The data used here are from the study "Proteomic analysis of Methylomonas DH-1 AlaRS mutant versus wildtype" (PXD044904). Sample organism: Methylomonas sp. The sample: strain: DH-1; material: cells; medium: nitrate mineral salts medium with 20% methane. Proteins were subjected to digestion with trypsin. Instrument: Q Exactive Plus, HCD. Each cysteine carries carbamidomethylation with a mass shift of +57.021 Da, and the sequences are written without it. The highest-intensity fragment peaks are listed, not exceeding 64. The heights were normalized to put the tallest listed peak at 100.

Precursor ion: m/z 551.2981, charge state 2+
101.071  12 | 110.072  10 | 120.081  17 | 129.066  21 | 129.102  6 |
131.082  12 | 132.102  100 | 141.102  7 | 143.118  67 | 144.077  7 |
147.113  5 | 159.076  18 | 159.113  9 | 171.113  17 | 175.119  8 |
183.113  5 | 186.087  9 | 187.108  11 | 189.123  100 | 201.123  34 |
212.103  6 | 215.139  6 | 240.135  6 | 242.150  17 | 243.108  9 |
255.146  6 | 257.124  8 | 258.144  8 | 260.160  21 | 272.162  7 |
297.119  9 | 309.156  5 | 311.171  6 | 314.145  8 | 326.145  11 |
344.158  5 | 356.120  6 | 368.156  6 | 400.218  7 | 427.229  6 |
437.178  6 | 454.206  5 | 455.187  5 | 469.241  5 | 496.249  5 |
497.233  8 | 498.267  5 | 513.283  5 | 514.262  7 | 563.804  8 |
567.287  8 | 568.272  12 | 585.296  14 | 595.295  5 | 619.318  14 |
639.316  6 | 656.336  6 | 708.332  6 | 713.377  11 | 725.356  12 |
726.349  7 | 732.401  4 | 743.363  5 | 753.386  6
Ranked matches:
- SALQNAASVAGL, 0.99
Modifications: none
Formula: C46H80N14O17
Monoisotopic mass: 1100.5826 Da
Order taken from the database: S1-A2
Peak labels:
101.071  12 (Q immonium) | 110.072  10 (n/a) | 120.081  17 (n/a) | 129.066  21 (int AG) | 129.102  6 (n/a) |
131.082  12 (a2) | 132.102  100 (y1) | 141.102  7 (n/a) | 143.118  67 (n/a) | 144.077  7 (n/a) |
147.113  5 (n/a) | 159.076  18 (b2) | 159.113  9 (int SV-CO) | 171.113  17 (y2-H2O) | 175.119  8 (n/a) |
183.113  5 (n/a) | 186.087  9 (int NA) | 187.108  11 (int SV) | 189.123  100 (y2) | 201.123  34 (n/a) |
212.103  6 (n/a) | 215.139  6 (n/a) | 240.135  6 (int ASV-H2O) | 242.150  17 (y3-H2O) | 243.108  9 (int QN) |
255.146  6 (n/a) | 257.124  8 (int NAA) | 258.144  8 (int ASV) | 260.160  21 (y3) | 272.162  7 (b3) |
297.119  9 (n/a) | 309.156  5 (n/a) | 311.171  6 (n/a) | 314.145  8 (int QNA) | 326.145  11 (n/a) |
344.158  5 (int NAAS) | 356.120  6 (n/a) | 368.156  6 (n/a) | 400.218  7 (b4) | 427.229  6 (int ALQN) |
437.178  6 (n/a) | 454.206  5 (n/a) | 455.187  5 (n/a) | 469.241  5 (n/a) | 496.249  5 (b5-H2O) |
497.233  8 (b5-NH3) | 498.267  5 (n/a) | 513.283  5 (n/a) | 514.262  7 (b5) | 563.804  8 (n/a) |
567.287  8 (b6-H2O) | 568.272  12 (b6-NH3) | 585.296  14 (b6) | 595.295  5 (n/a) | 619.318  14 (n/a) |
639.316  6 (b7-NH3) | 656.336  6 (b7) | 708.332  6 (n/a) | 713.377  11 (n/a) | 725.356  12 (b8-H2O) |
726.349  7 (n/a) | 732.401  4 (n/a) | 743.363  5 (b8) | 753.386  6 (n/a)